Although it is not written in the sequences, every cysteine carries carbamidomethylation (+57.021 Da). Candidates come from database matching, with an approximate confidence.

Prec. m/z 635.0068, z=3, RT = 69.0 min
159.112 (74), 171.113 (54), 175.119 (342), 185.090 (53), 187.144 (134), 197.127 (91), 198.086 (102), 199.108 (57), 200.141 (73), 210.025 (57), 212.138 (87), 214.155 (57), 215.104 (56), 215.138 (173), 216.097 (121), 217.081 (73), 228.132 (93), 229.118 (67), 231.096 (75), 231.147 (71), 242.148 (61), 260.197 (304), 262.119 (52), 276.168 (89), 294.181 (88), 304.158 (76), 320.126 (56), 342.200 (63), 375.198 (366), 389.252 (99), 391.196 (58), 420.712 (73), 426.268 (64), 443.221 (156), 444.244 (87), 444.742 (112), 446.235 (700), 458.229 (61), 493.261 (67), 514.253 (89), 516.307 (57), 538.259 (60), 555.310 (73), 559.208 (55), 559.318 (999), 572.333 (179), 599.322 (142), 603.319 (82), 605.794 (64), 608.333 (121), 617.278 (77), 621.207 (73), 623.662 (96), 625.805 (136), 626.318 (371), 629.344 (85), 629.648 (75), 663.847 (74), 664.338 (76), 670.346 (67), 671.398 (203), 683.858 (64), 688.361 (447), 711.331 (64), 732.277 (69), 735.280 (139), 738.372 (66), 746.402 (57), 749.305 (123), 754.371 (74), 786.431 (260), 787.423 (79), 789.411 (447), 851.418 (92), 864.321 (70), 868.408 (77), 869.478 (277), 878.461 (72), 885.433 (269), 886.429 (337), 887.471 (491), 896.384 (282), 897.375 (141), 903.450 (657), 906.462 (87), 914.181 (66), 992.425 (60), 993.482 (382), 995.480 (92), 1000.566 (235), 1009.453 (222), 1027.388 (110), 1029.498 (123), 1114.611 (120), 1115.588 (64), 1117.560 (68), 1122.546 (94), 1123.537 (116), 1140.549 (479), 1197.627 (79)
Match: KTTLQVDTLNTELAAER
Conf.: 99%
Competing matches: -
Elemental formula: C80H139N23O30
Theoretical neutral mass: 1902.0058 Da
Precursor mass error: -3.8 ppm
Matched intensity: 58%
Bonds covered: 12 of 16
Species: Cricetulus griseus
Measured neutral mass: 1901.999 Da
Residues the ladder does not order: K1-Q5
Peak assignments:
| m/z | ion |
|---|---|
| 175.12 | y1 |
| 187.14 | internal TL-CO |
| 197.13 | internal TL-H2O |
| 198.09 | internal NT-H2O |
| 200.14 | internal QV-CO |
| 212.14 | b2-H2O |
| 214.16 | internal LQ-CO |
| 215.10 | y4-NH3(2+) |
| 215.14 | internal TL |
| 216.10 | internal NT |
| 217.08 | internal DT |
| 228.13 | internal QV |
| 231.10 | internal TE |
| 242.15 | internal LQ |
| 304.16 | y2 |
| 375.20 | y3 |
| 426.27 | b4-H2O |
| 443.22 | y8-H2O(2+) |
| 444.24 | b8(2+) |
| 446.24 | y4 |
| 555.31 | b5-NH3 |
| 559.32 | y5 |
| 572.33 | b5 |
| 599.32 | b11-H2O(2+) |
| 608.33 | b11(2+) |
| 663.85 | b12-H2O(2+) |
| 664.34 | b12-NH3(2+) |
| 670.35 | y6-H2O |
| 671.40 | b6 |
| 688.36 | y6 |
| 786.43 | b7 |
| 789.41 | y7 |
| 869.48 | b8-H2O |
| 885.43 | y8-H2O |
| 886.43 | y8-NH3 |
| 887.47 | b8 |
| 903.45 | y8 |
| 1000.57 | b9 |
| 1114.61 | b10 |
| 1197.63 | b11-H2O |
Likely co-fragmented peptide: KFDDENFILK (2+, m/z 634.83): y2 260.20, b2 276.17, b3 391.20, b6 749.31, y7 878.46, y8 993.48, b9 1122.55, y9 1140.55

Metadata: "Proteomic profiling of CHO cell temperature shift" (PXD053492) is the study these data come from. Organism: Cricetulus griseus. Sample conditions: strain: CHO-K1 (monoclonal antibody producing); material: cells; medium: SFM-II; treatment: 37 °C (no shift). Digested with trypsin. Mass spectrometer: Orbitrap Eclipse. Fragmentation method: HCD.